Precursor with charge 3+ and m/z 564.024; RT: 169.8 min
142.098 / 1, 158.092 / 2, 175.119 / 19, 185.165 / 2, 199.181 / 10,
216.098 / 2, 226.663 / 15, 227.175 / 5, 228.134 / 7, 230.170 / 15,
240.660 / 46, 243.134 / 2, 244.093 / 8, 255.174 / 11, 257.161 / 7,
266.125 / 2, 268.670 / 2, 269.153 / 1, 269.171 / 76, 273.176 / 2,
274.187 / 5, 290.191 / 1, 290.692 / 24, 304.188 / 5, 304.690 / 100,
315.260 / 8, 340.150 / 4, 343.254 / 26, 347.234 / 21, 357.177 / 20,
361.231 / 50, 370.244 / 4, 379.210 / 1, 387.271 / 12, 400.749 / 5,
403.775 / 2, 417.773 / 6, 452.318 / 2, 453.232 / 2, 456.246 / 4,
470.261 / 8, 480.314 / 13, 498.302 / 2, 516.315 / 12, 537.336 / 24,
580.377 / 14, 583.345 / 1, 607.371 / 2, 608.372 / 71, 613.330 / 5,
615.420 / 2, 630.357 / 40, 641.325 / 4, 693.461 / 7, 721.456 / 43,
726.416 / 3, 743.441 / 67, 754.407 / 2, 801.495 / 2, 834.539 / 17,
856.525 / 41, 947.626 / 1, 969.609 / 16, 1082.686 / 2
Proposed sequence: [TMT6plex]-IHGALLILNELVR
Confidence: 99%
Modifications: a TMT 6/10/11-plex tag on the N-terminus
Calculated mass: 1689.0504 Da
Intensity explained: 88%
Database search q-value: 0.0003
Protein match: Serine/threonine-protein kinase mTOR (MTOR, P42345)
Position in protein: 261-273
Peak labels: 304.69 b4++ | 269.17 b3++ | 608.37 b4 | 743.44 y6 | 361.23 b5++ | 240.66 b2++ | 721.46 b5 | 856.53 y7 | 630.36 y5 | 343.25 b1 | 537.34 b3 | 357.18 internal LNE | 175.12 y1 | 834.54 b6 | 969.61 y8 | 230.17 intact tag | 580.38 a4 | 480.31 b2 | 387.27 y3 | 516.32 y4 | 199.18 internal LL-CO | 315.26 a1 | 244.09 internal NE | 470.26 internal ILNE | 693.46 a5 | 257.16 y2-NH3 | 228.13 internal LN | 417.77 b6++ | 274.19 y2 | 227.18 internal LL | 613.33 y5-NH3 | 370.24 y3-NH3 | 456.25 internal NELV | 726.42 y6-NH3 | 158.09 y1-NH3 | 452.32 a2 | 243.13 internal EL | 266.13 internal HGA | 1082.69 y9 | 498.30 y4-H2O | 216.10 internal NE-CO | 947.63 b7 | 379.21 internal HGAL

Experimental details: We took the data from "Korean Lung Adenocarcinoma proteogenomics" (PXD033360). The sample was obtained from Homo sapiens. Experimental condition: material: lung tissue; clinical group: never-smoker lung adenocarcinoma without EGFR or ALK alteration; extract: tryptic peptides, high-pH reversed-phase fraction, global proteome; fraction: 12. Protease for the digest: trypsin. These are HCD spectra acquired on Q Exactive.